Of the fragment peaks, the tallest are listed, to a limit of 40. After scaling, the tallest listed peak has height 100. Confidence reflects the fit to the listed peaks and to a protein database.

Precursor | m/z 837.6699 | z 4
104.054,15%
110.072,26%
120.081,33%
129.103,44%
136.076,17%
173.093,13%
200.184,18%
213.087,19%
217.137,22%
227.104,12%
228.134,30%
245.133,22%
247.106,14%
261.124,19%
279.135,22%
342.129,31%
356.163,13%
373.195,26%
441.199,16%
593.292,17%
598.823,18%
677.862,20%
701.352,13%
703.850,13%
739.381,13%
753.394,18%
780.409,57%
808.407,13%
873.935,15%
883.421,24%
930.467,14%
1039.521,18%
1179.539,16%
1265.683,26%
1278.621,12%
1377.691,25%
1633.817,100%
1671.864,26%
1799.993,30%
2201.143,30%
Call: FGSGWAWLVVNN[Deamidated]GKLEITSTPNQDSPLTEGK as its M+1 isotope (confidence 0.35) or FGSGWAWLVVN[Deamidated]NGKLEITSTPNQDSPLTEGK as its M+1 isotope (confidence 0.05)
Neutral mass: 3346.650 Da (M+1 peak)
What each peak is, taking the likeliest candidate: 120.081 = imm. F, 129.103 = y(1)-H2O, 593.292 = y(11)^2

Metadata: The sample was sourced from Bacillus subtilis subsp. subtilis str. 168. Sample details: strain: 168. Digestion enzyme: trypsin. Instrument of acquisition: Q Exactive.